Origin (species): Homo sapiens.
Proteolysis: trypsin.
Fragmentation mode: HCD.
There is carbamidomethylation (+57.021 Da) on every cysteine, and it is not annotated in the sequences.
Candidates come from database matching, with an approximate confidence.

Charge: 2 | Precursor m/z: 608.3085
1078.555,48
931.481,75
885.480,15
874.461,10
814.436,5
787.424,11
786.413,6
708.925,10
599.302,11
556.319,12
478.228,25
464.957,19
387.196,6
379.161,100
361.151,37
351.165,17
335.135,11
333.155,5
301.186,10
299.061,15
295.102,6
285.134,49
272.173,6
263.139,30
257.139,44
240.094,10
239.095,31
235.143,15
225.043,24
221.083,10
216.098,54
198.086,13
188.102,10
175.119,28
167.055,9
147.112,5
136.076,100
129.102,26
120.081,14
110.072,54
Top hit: HFGSSLSLPDR
Estimated confidence: very strong, 99%
PTMs: none | Theoretical neutral mass: 1214.6044 Da | Precursor mass error: -1.6 ppm | Matched intensity: 46% | Bond coverage: 6 of 10 | Taxon: Homo sapiens | Observed mass: 1214.602 Da
Annotated peaks: 110.072 (immonium H), 120.081 (immonium F), 175.119 (y1), 257.139 (a2), 285.134 (b2), 379.161 (int(FGSS)), 387.196 (y3), 599.302 (prec-18^2+), 787.424 (y7), 874.461 (y8), 931.481 (y9), 1078.555 (y10)